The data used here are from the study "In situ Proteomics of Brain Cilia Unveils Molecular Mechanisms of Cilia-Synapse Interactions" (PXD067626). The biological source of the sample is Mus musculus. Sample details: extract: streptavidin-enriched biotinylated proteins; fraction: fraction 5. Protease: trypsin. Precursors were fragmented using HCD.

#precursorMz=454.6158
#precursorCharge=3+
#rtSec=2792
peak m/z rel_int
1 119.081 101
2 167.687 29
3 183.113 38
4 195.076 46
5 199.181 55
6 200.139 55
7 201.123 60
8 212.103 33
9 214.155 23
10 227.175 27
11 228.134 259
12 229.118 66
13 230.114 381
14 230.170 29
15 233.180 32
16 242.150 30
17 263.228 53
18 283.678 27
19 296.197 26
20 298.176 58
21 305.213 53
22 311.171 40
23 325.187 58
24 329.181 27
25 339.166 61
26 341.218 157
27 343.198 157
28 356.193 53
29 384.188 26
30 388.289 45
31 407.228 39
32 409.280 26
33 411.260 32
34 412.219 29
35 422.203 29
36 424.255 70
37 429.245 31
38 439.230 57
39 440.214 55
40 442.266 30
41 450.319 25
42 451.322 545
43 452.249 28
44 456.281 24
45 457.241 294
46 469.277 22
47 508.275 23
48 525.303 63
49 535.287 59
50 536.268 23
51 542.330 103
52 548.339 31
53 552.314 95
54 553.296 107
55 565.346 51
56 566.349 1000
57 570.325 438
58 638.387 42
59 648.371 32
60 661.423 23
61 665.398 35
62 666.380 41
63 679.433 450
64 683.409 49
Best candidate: TQLNLLLDK[TMTpro] - very strong
Elemental formula: C55[13C]7H109N13[15N]2O18
Mass error: +0.4 ppm
Share of listed intensity explained: 80%
Bond coverage: 7 of 8
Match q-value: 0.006
From protein: Unconventional myosin-VI (Myo6, Q64331)
Residues: 649-657
Protein's organism: Mus musculus
Neutral mass: 1360.826 Da
Fragment ions:
ion	m/z
internal LL-CO	199.18
internal LN-CO	200.14
internal LD-CO	201.12
b2-H2O	212.10
internal QL-CO	214.16
internal LL	227.18
internal LN	228.13
internal LD	229.12
b2	230.11
internal QL	242.15
y2++	283.68
whole tag	305.21
b3-H2O	325.19
internal LNL	341.22
b3	343.20
internal QLN	356.19
a4	429.25
b4-H2O	439.23
b4-NH3	440.21
y1	451.32
b4	457.24
internal QLNL	469.28
a5	542.33
y2-H2O	548.34
b5-H2O	552.31
b5-NH3	553.30
y2	566.35
b5	570.33
y3-H2O	661.42
b6-H2O	665.40
b6-NH3	666.38
y3	679.43
b6	683.41